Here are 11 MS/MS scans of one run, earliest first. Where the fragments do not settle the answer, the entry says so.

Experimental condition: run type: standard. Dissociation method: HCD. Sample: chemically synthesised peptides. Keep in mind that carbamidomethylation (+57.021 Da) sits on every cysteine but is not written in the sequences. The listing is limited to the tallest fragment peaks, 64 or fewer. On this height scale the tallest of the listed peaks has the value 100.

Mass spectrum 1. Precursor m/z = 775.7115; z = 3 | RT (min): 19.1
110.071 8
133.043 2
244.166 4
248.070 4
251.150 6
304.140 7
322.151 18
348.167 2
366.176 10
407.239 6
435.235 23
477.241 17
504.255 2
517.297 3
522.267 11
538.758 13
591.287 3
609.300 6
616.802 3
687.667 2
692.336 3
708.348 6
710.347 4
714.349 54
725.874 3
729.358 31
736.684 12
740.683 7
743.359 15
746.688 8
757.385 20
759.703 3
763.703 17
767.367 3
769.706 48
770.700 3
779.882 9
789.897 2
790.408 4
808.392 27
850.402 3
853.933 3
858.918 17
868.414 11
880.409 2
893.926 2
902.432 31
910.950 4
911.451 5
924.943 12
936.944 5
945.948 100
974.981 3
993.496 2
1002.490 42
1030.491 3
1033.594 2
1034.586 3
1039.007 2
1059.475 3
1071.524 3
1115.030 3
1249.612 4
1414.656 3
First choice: PSHLSSTGTPGAGVPSSGRDGGTSR
Probability correct: 90%
Modified residues: none
Molecular formula: C93H153N33O37
Theoretical neutral mass: 2324.1105 Da
Neutral mass: 2324.113 Da
Assigned peaks:
110.071: H immonium
251.150: internal HL
304.140: b(3)-H2O
322.151: b(3)
366.176: y(7)-NH3++
407.239: a(4)
435.235: b(4)
477.241: y(5)
504.255: b(5)-H2O
522.267: b(5)
538.758: y(11)++
591.287: b(6)-H2O
609.300: b(6)
616.802: y(13)++
692.336: b(7)-H2O
708.348: b(16)-H2O++
710.347: b(7)
714.349: y(23)+++
729.358: y(16)++
743.359: y(24)+++
767.367: b(8)
769.706: precursor-H2O+++
779.882: y(17)++
808.392: y(18)++
850.402: b(9)-H2O
858.918: y(19)++
868.414: b(9)
893.926: y(20)-NH3++
902.432: y(20)++
924.943: b(20)++
936.944: y(21)-H2O++
945.948: y(21)++
1002.490: y(22)++
1059.475: y(11)-NH3
1249.612: b(14)

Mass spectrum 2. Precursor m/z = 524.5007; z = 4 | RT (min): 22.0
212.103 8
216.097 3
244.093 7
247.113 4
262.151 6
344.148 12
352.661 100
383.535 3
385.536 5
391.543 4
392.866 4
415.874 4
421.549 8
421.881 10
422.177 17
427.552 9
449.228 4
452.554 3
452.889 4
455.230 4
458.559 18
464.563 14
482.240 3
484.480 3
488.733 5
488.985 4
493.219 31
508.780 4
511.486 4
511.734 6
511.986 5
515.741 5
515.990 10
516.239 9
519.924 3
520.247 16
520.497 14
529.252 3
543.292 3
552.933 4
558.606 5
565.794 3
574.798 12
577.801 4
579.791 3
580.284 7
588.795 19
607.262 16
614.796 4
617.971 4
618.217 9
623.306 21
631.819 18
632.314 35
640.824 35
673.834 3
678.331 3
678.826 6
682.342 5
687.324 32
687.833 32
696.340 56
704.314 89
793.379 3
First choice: QDPKSPHILCSQPNACSR
Probability correct: 99%
Modified residues: only the fixed ones
Molecular formula: C85H139N29O29S2
Theoretical neutral mass: 2093.9735 Da
Neutral mass: 2093.974 Da
Assigned peaks:
212.103: internal PN
216.097: a(2)
244.093: b(2)
247.113: y(4)++
262.151: y(2)
344.148: y(6)-NH3++
352.661: y(6)++
392.866: b(10)+++
421.881: b(11)+++
464.563: b(12)+++
493.219: y(4)
508.780: b(9)++
520.247: precursor-NH3++++
520.497: precursor-NH3++++ M+1
558.606: b(15)+++
579.791: b(10)-H2O++
580.284: b(10)-NH3++
588.795: b(10)++
607.262: y(5)
617.971: y(16)+++
623.306: b(11)-H2O++
632.314: b(11)++
687.833: b(12)-NH3++
696.340: b(12)++
704.314: y(6)
793.379: b(14)-NH3++

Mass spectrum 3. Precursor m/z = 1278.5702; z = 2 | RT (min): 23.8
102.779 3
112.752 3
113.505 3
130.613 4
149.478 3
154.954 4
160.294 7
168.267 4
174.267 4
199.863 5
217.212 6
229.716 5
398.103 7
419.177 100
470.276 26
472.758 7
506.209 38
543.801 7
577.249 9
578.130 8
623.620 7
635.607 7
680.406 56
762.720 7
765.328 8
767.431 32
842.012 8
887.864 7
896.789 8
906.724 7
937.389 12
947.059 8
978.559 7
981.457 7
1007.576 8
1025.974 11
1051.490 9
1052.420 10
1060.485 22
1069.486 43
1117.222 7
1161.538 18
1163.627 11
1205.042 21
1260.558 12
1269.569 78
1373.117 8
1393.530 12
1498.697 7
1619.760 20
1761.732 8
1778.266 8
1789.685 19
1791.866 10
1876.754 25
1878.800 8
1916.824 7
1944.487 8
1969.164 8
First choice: VKGGQPISPNGQDPEDGDSTASPSSE
Probability correct: 90%
Modified residues: none
Molecular formula: C103H162N30O46
Theoretical neutral mass: 2555.1259 Da
Neutral mass: 2555.126 Da
Assigned peaks:
419.177: y(4)
470.276: b(5)
506.209: y(5)
577.249: y(6)
680.406: b(7)
765.328: y(8)
767.431: b(8)
937.389: y(10)
981.457: b(20)-H2O++
1025.974: b(21)++
1052.420: y(11)
1060.485: b(22)-H2O++
1069.486: b(22)++
1161.538: b(24)++
1163.627: b(12)
1205.042: b(25)++
1269.569: precursor-H2O++
1393.530: y(14)
1619.760: b(16)
1789.685: y(18)
1876.754: y(19)

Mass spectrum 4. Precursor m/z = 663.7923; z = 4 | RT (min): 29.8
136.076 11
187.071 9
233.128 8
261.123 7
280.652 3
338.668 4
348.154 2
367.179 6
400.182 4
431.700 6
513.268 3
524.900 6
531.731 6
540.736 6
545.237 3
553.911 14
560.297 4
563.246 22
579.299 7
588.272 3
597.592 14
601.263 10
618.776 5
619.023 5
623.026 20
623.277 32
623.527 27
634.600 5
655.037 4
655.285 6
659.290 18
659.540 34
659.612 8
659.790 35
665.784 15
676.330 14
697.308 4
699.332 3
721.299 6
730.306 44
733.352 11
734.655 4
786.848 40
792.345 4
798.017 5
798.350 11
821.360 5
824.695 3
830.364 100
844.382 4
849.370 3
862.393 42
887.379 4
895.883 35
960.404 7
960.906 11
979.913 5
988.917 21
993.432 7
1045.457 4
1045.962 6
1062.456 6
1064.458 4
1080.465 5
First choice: YPSSQLGEMSLEEHSQCECRPK
Probability correct: 55%
Also possible: PYSSQLGEMSLEEHSQCECRPK, probability 45%
The order of two neighbouring residues is in doubt.
Neutral mass: 2651.140 Da
Assigned peaks for the first candidate:
136.076: Y immonium
187.071: internal GE
233.128: a(2)
261.123: b(2)
280.652: y(4)++
348.154: b(3)
400.182: internal PSSQ
513.268: internal PSSQL
524.900: y(12)+++
545.237: b(5)-H2O
553.911: y(13)+++
560.297: y(4)
563.246: b(5)
597.592: y(14)+++
601.263: y(9)++
623.026: y(21)++++
623.277: y(21)++++ M+1
623.527: y(21)++++ M+2
659.290: precursor-H2O++++
659.540: precursor-NH3++++
659.612: y(16)+++
659.790: precursor-NH3++++ M+1
665.784: y(10)++
676.330: b(6)
697.308: y(17)+++
721.299: y(11)-H2O++
730.306: y(11)++
733.352: b(7)
786.848: y(12)++
798.017: y(20)+++
798.350: y(20)+++ M+1
821.360: y(13)-H2O++
830.364: y(13)++
844.382: b(8)-H2O
849.370: y(6)
862.393: b(8)
887.379: y(14)-NH3++
895.883: y(14)++
960.404: y(15)++
960.906: y(15)++ M+1
979.913: y(16)-H2O++
988.917: y(16)++
993.432: b(9)
1045.457: y(17)++
1045.962: y(17)++ M+1
1062.456: b(10)-H2O
1064.458: y(8)
1080.465: b(10)

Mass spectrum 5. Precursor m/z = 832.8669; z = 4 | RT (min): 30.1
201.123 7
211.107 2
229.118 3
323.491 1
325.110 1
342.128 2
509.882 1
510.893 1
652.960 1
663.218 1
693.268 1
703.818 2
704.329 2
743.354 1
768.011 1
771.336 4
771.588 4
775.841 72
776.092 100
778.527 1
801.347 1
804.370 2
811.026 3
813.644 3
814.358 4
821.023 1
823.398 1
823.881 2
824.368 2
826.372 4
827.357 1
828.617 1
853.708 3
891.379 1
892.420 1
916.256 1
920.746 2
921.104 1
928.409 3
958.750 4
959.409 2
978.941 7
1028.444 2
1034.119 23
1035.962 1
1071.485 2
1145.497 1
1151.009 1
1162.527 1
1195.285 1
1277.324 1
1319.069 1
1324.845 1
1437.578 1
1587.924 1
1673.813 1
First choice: EVPEDSLEECAITCSNSHGPYDSNQPHKK
Probability correct: 90%
Modified residues: only the fixed ones
Molecular formula: C137H210N40O53S2
Theoretical neutral mass: 3327.4408 Da
Neutral mass: 3327.438 Da
Assigned peaks:
201.123: a(2)
211.107: b(2)-H2O
229.118: b(2)
652.960: y(17)+++
775.841: y(27)++++
776.092: y(27)++++ M+1
828.617: precursor-NH3++++
853.708: y(22)+++
928.409: y(16)++
958.750: y(25)+++
978.941: y(17)++
1028.444: b(9)
1034.119: y(27)+++
1151.009: y(20)++

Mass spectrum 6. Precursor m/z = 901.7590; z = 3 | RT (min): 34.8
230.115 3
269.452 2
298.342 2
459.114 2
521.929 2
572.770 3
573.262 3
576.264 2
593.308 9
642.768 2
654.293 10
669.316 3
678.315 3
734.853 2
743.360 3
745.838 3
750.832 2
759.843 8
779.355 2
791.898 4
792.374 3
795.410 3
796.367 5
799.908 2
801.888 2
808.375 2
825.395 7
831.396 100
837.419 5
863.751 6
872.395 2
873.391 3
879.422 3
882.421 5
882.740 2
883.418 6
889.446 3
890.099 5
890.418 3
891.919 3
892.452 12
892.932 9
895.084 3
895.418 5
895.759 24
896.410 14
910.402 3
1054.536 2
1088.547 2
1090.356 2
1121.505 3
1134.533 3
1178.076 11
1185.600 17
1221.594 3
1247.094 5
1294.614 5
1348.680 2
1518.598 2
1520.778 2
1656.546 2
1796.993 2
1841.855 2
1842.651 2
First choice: NPHSEGNGASGLPHYPPTPFSFHQK
Probability correct: 90%
Modified residues: none
Molecular formula: C122H171N35O36
Theoretical neutral mass: 2702.2626 Da
Neutral mass: 2702.255 Da
Assigned peaks:
593.308: y(10)++
669.316: b(14)-H2O++
678.315: b(14)++
734.853: y(12)-NH3++
743.360: y(12)++
750.832: b(15)-H2O++
759.843: b(15)++
791.898: y(13)++
808.375: b(16)++
831.396: y(23)+++
863.751: y(24)+++
895.759: precursor-H2O+++
1088.547: y(9)
1121.505: b(12)
1134.533: y(21)++
1178.076: y(22)++
1185.600: y(10)
1348.680: y(11)

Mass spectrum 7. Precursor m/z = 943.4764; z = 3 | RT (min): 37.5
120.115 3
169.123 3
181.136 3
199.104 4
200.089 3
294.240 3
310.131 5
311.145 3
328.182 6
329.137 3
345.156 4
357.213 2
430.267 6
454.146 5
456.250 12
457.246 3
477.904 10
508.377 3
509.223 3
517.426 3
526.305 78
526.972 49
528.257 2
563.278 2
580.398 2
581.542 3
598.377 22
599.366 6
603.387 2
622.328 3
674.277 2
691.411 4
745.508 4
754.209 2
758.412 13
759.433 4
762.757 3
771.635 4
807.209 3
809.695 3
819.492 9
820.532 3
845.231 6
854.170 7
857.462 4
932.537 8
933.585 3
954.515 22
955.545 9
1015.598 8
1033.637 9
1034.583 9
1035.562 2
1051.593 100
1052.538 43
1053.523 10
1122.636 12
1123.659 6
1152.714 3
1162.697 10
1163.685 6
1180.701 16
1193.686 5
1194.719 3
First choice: ISHGPAQQLTFPTEQAAPPVCPAPASR
Probability correct: 60%
Neutral mass: 2827.407 Da
Assigned peaks: no assignments

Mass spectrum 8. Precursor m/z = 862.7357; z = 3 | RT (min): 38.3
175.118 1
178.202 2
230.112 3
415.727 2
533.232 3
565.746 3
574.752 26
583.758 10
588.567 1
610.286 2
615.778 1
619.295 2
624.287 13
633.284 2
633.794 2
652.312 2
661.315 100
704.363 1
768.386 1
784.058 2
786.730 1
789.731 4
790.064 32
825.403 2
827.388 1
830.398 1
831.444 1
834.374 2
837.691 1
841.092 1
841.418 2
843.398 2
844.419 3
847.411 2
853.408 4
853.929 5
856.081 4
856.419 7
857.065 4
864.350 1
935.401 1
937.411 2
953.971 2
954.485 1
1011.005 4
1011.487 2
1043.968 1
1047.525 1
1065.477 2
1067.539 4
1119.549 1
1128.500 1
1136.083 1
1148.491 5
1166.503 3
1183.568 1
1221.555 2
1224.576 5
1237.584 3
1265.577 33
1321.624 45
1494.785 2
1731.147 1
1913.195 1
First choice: DGGTSRDTFQTVPPNSTTMSLSMR
Probability correct: 90%
Modified residues: none
Molecular formula: C105H172N32O40S2
Theoretical neutral mass: 2585.1850 Da
Neutral mass: 2585.185 Da
Assigned peaks:
175.118: y(1)
230.112: internal QT
533.232: b(10)++
574.752: b(11)-H2O++
583.758: b(11)++
624.287: b(12)-H2O++
633.284: b(12)++
652.312: y(12)-H2O++
661.315: y(12)++
825.403: y(7)
857.065: precursor-NH3+++
937.411: b(9)
1065.477: b(10)
1119.549: y(20)-H2O++
1148.491: b(11)-H2O
1166.503: b(11)
1224.576: y(11)
1237.584: a(12)
1265.577: b(12)
1321.624: y(12)

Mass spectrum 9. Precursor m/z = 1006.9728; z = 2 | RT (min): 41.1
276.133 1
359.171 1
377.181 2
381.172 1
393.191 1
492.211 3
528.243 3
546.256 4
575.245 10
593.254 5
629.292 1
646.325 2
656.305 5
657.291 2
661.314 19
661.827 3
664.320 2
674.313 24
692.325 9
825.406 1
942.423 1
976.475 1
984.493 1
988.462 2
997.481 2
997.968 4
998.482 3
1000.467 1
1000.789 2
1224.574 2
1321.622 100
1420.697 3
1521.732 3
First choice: DTFQTVPPNSTTMSLSMR
Probability correct: 90%
Modified residues: none
Molecular formula: C84H137N23O30S2
Theoretical neutral mass: 2011.9343 Da
Neutral mass: 2011.931 Da
Assigned peaks:
276.133: internal FQ
359.171: internal TFQ-H2O
377.181: internal TFQ
393.191: y(3)
492.211: b(4)
575.245: b(5)-H2O
593.254: b(5)
661.314: y(12)++
674.313: b(6)-H2O
692.325: b(6)
825.406: y(7)
997.968: precursor-H2O++
1000.467: b(9)
1224.574: y(11)
1321.622: y(12)
1420.697: y(13)
1521.732: y(14)

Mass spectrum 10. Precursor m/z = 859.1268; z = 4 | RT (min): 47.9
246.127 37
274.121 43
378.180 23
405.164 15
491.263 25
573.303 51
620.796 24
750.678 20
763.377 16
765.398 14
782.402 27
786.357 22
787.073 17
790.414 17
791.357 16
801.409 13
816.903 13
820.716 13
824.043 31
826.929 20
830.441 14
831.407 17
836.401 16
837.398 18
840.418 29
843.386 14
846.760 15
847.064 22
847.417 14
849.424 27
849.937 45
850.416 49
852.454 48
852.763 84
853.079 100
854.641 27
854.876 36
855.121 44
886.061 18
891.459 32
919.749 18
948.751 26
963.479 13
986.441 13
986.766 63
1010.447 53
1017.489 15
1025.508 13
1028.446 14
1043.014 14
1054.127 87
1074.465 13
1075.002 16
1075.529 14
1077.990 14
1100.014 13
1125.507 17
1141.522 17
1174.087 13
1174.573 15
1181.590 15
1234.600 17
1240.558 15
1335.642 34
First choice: CLMANSTWGYPFHDGDYLNDEALWNKCR
Probability correct: 90%
Modified residues: only the fixed ones
Molecular formula: C151H213N41O46S3
Theoretical neutral mass: 3432.4751 Da
Neutral mass: 3432.478 Da
Assigned peaks:
246.127: a(2)
274.121: b(2)
405.164: b(3)
750.678: y(18)+++
763.377: y(5)
824.043: y(20)+++
854.876: precursor-NH3++++
855.121: precursor-NH3++++ M+1
886.061: y(21)+++
919.749: y(22)+++
948.751: y(23)+++
986.766: y(24)+++
1010.447: y(25)+++
1054.127: y(26)+++
1125.507: y(18)++

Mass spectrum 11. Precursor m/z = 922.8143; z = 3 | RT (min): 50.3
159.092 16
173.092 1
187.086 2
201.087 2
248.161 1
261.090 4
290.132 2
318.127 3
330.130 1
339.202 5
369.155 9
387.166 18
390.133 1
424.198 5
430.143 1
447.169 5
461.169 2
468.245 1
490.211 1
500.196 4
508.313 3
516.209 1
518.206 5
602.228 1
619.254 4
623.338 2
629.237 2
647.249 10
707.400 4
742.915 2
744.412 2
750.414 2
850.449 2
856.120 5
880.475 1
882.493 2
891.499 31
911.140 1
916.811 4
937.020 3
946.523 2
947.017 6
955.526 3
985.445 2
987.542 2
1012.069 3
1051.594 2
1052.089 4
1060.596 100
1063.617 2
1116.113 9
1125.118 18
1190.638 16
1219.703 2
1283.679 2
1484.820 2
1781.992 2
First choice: EAWMEPLQPTVHQGVAQLKDFITK
Probability correct: 99%
Modified residues: none
Molecular formula: C126H196N32O36S
Theoretical neutral mass: 2765.4211 Da
Neutral mass: 2765.421 Da
Assigned peaks:
159.092: W immonium
173.092: a(2)
201.087: b(2)
248.161: y(2)
261.090: internal ME
290.132: internal WM-CO
318.127: internal WM
339.202: internal PLQ
369.155: b(3)-H2O
387.166: b(3)
447.169: internal WME
468.245: internal EPLQ
490.211: a(4)
500.196: b(4)-H2O
508.313: y(4)
518.206: b(4)
619.254: a(5)
623.338: y(5)
629.237: b(5)-H2O
647.249: b(5)
742.915: y(13)++
856.120: y(22)+++
882.493: y(16)-H2O++
891.499: y(16)++
916.811: precursor-H2O+++
946.523: y(17)-H2O++
947.017: y(17)-NH3++
955.526: y(17)++
985.445: b(8)
1012.069: y(18)++
1051.594: y(19)-H2O++
1052.089: y(19)-NH3++
1060.596: y(19)++
1063.617: y(9)
1116.113: y(20)-H2O++
1125.118: y(20)++
1190.638: y(21)++
1219.703: y(11)
1283.679: y(22)++
1484.820: y(13)
1781.992: y(16)